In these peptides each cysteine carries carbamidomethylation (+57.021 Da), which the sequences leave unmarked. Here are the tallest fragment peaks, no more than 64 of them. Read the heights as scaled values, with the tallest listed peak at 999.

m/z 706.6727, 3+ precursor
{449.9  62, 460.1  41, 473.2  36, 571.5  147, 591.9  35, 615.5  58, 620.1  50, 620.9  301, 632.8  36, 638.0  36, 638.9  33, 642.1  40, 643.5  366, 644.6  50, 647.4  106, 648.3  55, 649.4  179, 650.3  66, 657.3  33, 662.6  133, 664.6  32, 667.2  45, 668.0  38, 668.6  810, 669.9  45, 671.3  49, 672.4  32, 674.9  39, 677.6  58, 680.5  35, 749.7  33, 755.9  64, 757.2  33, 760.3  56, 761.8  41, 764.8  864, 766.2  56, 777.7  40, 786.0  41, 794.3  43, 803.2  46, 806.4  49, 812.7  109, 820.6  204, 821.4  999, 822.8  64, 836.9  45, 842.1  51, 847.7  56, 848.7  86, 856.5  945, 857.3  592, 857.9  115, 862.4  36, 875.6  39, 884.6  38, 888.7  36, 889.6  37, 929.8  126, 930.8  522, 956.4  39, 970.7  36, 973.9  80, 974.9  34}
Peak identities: y3 473.2; y5 757.2; y10++ 643.5; y12++ 764.8; y13++ 821.4; y14++ 856.5; y15++ 929.8; y16++ 973.9; y16+++ 649.4; y17+++ 668.6; b17+++ 647.4; b11-H2O++ or y14+++ 571.5
Assignment: DGSFAINKGIRMARQMYC
Certainty: 99%
PTMs: only the fixed ones
Precursor error: -0.3 ppm
Matched intensity: 54%
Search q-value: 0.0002
Taxon: Schizosaccharomyces pombe
Precursor neutral mass: 2116.996 Da

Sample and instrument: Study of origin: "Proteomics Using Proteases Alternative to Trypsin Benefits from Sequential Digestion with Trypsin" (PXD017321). In terms of species, the sample is from Schizosaccharomyces pombe OY26. Experimental condition: strain: oy26; material: whole cell lysate; extract: in-gel digest with AspN. Cleaved with Asp-N. The mass spectrometer used was LTQ Orbitrap Elite, with CID as the fragmentation method. MS2 resolution: low (0.5 m/z tolerance).